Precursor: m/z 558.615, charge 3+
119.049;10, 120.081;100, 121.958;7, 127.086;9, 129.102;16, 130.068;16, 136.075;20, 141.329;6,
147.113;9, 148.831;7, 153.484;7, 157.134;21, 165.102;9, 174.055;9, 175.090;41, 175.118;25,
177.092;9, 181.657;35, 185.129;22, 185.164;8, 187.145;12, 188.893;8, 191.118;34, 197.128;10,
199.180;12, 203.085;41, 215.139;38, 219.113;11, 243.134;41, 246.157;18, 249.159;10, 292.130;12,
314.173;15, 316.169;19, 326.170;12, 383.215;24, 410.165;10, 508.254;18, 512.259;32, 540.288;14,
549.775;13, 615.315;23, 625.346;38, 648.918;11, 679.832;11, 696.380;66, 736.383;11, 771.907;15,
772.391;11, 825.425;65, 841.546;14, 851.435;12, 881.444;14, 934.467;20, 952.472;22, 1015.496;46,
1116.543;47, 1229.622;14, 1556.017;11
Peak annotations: y1 (175.118), y2 (246.157), y3 (383.215), y4 (512.259), y5 (625.346), y6 (696.380), y7 (825.425), y8 (1015.496), y8++ (508.254), y9 (1116.543), y10 (1229.622), y10++ (615.315), y11++ (679.832), y12++ (736.383), y13++ (771.907), b2 (203.085), b3 (316.169), y9-H2O++ (549.775), b5-H2O (540.288), a2 (175.090), int. AL-CO (157.134), int. AL (185.129), int. LT-CO (187.145), int. LT-H2O (197.128), int. LT (215.139), int. LE (243.134), int. TW[Trp->Kynurenin] (292.130), int. ALE (314.173)
Likeliest peptide: MALELTW[Trp->Kynurenin]EALEHAR
Match probability: 0.90
Modifications: oxidation to kynurenine on W7
Formula: C73H116N20O23S
Calculated mass: 1672.8243 Da
Intensity explained: 61%
Protein's organism: Mycobacterium tuberculosis
Order not fixed by the main ion series: none

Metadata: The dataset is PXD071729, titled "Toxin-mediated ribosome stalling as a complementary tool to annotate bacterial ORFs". Sample species: Mycobacterium tuberculosis H37Rv. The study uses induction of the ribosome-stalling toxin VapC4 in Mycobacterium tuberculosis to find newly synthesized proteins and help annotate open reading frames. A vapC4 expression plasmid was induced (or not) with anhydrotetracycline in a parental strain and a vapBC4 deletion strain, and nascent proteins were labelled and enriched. Protein digestion was performed with trypsin. Source instrument: Orbitrap Eclipse.